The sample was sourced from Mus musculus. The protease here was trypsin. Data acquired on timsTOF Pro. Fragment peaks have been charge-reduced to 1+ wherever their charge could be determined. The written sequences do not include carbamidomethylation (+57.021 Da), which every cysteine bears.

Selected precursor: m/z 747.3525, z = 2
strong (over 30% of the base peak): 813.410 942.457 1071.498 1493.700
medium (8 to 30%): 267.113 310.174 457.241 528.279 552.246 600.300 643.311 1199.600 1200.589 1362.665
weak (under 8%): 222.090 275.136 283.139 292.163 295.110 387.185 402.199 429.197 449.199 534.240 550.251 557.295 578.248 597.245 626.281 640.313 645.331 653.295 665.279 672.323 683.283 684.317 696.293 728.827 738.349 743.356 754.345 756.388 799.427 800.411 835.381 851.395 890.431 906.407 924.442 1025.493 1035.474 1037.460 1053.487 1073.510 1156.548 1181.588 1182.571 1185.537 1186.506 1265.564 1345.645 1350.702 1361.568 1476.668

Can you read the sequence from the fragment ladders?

The precursor at m/z 747.3525, charge 2+, has a neutral mass of 1492.690 Da.

Take water plus a proton (19.018) as the start and read the y series from the C-terminus:
y2 310.174: +291.156 = maybe K + Y; order not shown
y3 457.241: +147.067 = F
y4 528.279: +71.038 = A
y5 643.311: +115.032 = a mass that would fit D
y6 756.388: +113.077 = L/I
y7 813.410: +57.022 = G
y8 942.457: +129.047 = E
y9 1071.498: +129.041 = E
y10 1199.600: +128.102 = K
y11 1362.665: +163.065 = Y
Step from the final y ion to the whole peptide (MH+): 131.03 = M

b fragments, read from the N-terminus, starting with one proton (1.007):
b2 295.110: +294.103 = maybe F + M(+15.99), or M + Y; order not shown
b4 552.246: +257.136 = maybe A + W, or E + K, or R + T; order not shown
b(n) 851.395: +299.149 = maybe L/I + W; order not shown
b(n) 1037.460: +186.065 = maybe W, or A + D, or E + G; order not shown
From the end of the b ladder to the whole peptide (MH+, less water): 438.23 = residues not identified by this step

Result: MYKEEGL[115.032 Da]AF[291.156 Da], incomplete where a mass is shown. I and L are not distinguished.

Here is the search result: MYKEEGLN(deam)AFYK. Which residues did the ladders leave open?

N(deam) weighs 115.027, for the gap of 115.032.
YK weighs 291.158, for the gap of 291.156.
The peptide's calculated mass is 1492.691 Da.

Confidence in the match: 99%
Interpreted peaks:
  310.174 y2
  457.241 y3
  528.279 y4
  643.311 y5
  756.388 y6
  813.410 y7
  942.457 y8
  1071.498 y9
  1199.600 y10
  600.300 y10++
  1362.665 y11
  295.110 b2
  552.246 b4
  851.395 b7
  1037.460 b9
  292.163 y2-H2O
  626.281 y5-NH3
  924.442 y8-H2O
  1053.487 y9-H2O
  1181.588 y10-H2O
  1182.571 y10-NH3
  1345.645 y11-NH3
  534.240 b4-H2O
  267.113 a2
  738.349 precursor-H2O++
  1493.700 precursor
  387.185 internal KEE
  429.197 internal EEGL
  550.251 internal YKEE